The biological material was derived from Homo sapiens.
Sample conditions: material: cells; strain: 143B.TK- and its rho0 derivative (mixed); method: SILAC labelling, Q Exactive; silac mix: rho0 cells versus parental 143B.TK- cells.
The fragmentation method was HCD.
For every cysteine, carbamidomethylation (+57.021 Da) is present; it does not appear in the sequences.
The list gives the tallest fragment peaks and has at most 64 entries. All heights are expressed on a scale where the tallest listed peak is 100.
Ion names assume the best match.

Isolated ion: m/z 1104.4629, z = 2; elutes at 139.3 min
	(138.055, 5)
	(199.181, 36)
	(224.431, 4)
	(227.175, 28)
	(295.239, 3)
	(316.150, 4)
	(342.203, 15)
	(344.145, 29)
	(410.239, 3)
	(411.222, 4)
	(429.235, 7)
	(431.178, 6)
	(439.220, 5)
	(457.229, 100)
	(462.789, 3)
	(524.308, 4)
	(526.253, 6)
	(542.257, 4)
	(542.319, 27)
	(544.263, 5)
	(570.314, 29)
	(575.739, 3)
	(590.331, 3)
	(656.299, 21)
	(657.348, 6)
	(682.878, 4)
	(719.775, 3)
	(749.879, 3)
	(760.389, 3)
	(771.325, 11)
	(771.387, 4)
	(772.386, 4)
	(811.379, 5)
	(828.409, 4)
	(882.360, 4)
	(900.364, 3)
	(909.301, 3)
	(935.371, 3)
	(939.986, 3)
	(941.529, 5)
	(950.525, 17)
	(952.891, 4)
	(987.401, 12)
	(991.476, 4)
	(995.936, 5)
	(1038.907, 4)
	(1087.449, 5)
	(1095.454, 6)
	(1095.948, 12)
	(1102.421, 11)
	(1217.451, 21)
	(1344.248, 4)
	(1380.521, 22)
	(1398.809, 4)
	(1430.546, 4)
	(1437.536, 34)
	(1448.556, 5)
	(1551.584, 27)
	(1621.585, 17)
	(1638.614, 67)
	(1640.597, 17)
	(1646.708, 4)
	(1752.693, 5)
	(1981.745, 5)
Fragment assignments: y(5)+ = 542.26; y(7)+ +GG = 656.30; y(8)+ +D = 771.33; y(9)+ +E = 900.36; y(10)+ +S = 987.40; y(11)+ +D = 1102.42; y(12)+ +D = 1217.45; y(13)+ +Y = 1380.52; y(14)+ +G = 1437.54; y(15)+ +N = 1551.58; y(16)+ +S = 1638.61; y(19)+ +DDI = 1981.75; b(2)+ +LL = 227.18; b(3)+ +D = 342.20; b(4)+ +D = 457.23; b(5)+ +I = 570.31; b(6)+ +S = 657.35; b(7)+ +N = 771.39; b(8)+ +G = 828.41; b(9)+ +Y = 991.48; b(18)++ = 952.89; y(9)-H2O+ = 882.36; y(16)-NH3+ = 1621.59; y(20)-H2O++ = 1038.91; b(4)-H2O+ = 439.22; b(8)-NH3+ = 811.38; a(2)+ = 199.18; a(4)+ = 429.24; a(5)+ = 542.32; p-H2O++ = 1095.45; p-NH3++ = 1095.95; internal-DIS = 316.15; internal-LDD = 344.15; internal-DDIS = 431.18
Sequence: LLDDISNGYDDSEDGGHTLGD - high, 99%
PTMs: none
Monoisotopic mass: 2206.9138 Da
Intensity explained: 80%
Backbone bonds with an ion: 15 of 20
Protein: Microtubule-associated protein 1B (MAP1B, P46821)
Protein positions: 1983-2003
Protein's organism: Homo sapiens
Stretches of unproven order: H17-T18, L19-D21